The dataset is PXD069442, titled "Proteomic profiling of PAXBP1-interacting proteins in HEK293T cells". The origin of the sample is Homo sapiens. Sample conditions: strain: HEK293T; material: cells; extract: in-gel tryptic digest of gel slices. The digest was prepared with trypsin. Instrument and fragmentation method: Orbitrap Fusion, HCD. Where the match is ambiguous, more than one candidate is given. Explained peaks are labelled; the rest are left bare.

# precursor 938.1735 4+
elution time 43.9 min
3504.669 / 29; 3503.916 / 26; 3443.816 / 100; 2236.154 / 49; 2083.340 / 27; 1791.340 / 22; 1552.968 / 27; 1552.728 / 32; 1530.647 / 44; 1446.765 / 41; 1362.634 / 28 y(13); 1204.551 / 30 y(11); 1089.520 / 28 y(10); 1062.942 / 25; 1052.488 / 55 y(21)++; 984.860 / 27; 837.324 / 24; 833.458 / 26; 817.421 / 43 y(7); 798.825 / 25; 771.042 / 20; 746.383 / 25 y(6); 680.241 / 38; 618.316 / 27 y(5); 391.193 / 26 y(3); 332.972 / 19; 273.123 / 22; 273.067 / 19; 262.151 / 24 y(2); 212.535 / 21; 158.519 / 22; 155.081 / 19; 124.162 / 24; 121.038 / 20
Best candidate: MATSQADIETDPGISEPDGATAQTSADGSQAQNLESR (prob. 0.90)
Mods: none
Chemical formula: C149H241N45O66S
Bonds covered: 9 of 36
Precursor neutral mass: 3748.665 Da
Order not fixed by the main ion series: M1-E16, P17-T24, S25-A26, G28-Q30, N33-L34, S36-R37